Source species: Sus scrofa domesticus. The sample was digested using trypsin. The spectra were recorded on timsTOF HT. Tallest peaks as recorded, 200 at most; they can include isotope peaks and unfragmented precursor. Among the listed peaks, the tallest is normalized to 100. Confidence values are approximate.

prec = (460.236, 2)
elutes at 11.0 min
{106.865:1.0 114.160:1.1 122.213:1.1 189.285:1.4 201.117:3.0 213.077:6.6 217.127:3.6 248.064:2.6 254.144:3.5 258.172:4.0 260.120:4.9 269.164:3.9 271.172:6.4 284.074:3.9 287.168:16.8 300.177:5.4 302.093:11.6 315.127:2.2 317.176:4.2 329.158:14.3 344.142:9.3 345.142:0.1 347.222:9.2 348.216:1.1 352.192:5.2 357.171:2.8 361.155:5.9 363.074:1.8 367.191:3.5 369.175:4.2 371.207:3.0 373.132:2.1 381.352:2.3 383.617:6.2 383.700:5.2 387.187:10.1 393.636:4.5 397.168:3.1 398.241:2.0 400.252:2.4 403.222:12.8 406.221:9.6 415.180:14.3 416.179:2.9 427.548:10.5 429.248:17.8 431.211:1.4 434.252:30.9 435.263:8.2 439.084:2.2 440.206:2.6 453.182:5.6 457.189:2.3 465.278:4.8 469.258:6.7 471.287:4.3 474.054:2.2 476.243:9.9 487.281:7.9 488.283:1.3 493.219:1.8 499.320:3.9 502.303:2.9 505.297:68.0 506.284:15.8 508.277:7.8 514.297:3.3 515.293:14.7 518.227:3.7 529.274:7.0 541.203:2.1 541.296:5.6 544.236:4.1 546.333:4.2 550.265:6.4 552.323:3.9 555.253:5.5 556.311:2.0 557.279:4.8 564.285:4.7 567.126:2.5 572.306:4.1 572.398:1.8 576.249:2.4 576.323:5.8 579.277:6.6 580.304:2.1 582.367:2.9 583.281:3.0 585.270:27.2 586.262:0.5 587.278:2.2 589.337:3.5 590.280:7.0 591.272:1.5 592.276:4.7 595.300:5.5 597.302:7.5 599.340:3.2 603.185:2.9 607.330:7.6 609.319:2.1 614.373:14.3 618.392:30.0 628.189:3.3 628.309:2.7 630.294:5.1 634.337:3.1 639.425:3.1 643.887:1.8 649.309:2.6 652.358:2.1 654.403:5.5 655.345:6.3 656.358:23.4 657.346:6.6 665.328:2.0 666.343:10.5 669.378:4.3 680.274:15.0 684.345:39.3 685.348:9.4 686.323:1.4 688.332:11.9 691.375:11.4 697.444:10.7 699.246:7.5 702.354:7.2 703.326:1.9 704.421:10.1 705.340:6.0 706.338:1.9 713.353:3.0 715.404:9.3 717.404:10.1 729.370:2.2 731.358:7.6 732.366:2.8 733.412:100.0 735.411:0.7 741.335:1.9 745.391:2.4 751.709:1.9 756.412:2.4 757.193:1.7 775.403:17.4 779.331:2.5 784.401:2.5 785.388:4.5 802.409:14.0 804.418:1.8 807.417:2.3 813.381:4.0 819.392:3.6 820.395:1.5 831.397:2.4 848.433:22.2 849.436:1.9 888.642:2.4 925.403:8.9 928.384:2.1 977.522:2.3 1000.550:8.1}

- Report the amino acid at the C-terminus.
  Valine, i.e. V.

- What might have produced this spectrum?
    ADDLASKTV: 0.99

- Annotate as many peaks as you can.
  287.168 [internal-ASK] | 302.093 [b3] | 344.142 [internal-DDL] | 345.142 [internal-DDL isotope] | 347.222 [y3] | 387.187 [a4] | 397.168 [b4-H2O] | 400.252 [internal-LASK] | 415.180 [b4] | 434.252 [y4] | 487.281 [y5-H2O] | 488.283 [y5-H2O isotope] | 505.297 [y5] | 618.392 [y6] | 715.404 [y7-H2O] | 733.412 [y7] | 802.409 [b8] | 831.397 [y8-NH3] | 848.433 [y8] | 849.436 [y8 isotope]

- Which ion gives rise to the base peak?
  m/z 733.412 corresponds to y7, i.e. the last 7 residues (DLASKTV), charge 1+.

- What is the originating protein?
  Serpin domain-containing protein (LOC106504547, A0A286ZYZ5), residues 63 to 71 (other genes whose proteins hold it: 7).

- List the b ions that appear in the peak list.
  b3, b4 and b8.

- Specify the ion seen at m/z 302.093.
  m/z 302.093 is identified as b3, representing the first 3 residues (ADD), charge 1+.